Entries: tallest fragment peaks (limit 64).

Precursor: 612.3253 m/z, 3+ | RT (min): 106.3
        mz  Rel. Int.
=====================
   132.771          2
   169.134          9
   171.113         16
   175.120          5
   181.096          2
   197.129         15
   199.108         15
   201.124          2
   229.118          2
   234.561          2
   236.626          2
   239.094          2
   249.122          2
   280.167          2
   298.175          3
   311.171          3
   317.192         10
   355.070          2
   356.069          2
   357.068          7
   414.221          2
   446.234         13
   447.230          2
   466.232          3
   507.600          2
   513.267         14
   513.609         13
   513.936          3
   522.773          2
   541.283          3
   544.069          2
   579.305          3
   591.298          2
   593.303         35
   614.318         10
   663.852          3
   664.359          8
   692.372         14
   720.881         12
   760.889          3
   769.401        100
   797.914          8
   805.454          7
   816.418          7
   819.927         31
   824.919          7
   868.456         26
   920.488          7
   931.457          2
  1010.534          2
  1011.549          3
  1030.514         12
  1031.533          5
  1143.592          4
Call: not identified

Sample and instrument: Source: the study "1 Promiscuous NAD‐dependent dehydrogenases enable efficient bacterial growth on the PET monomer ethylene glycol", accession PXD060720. The specimen is from Paracoccus denitrificans SD1. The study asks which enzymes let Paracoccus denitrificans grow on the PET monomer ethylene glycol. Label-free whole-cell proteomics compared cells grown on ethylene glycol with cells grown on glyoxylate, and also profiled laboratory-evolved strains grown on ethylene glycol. Sample conditions: material: cells. The digest was prepared with trypsin. Acquisition: HCD on Orbitrap Exploris 480.